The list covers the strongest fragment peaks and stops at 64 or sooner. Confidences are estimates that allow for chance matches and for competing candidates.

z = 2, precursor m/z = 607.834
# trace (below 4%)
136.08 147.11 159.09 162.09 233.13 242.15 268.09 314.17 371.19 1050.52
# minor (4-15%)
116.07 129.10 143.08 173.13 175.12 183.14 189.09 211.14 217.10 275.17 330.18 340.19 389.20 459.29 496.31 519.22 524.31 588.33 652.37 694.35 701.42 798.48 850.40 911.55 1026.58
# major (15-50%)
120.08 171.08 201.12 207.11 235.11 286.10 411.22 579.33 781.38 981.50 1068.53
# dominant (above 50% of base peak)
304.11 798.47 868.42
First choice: STDIPIEALQK - 99%
Theoretical neutral mass: 1213.6554 Da
Matched intensity: 42%
Observed mass: 1213.653 Da
Stretches of unproven order: S1-T2, A8-L9
Interpreted peaks: 129.10 is y(1)-H2O; 147.11 is y(1); 171.08 is b(2)-H2O; 189.09 is b(2); 275.17 is y(2); 286.10 is b(3)-H2O; 304.11 is b(3); 314.17 is int(IEA); 340.19 is int(PIE); 411.22 is int(PIEA); 459.29 is y(4); 524.31 is int(PIEAL); 588.33 is y(5); 652.37 is int(PIEALQ); 701.42 is y(6); 798.47 is y(7); 911.55 is y(8); 1026.58 is y(9)
Probably mixed in: FSISSDYQLR/2 at m/z 608.30, with 175.12 is y(1); 235.11 is b(2); 579.33 is y(4); 694.35 is y(5); 781.38 is y(6); 868.42 is y(7); 981.50 is y(8); 1068.53 is y(9)

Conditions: Proteins were subjected to digestion with trypsin.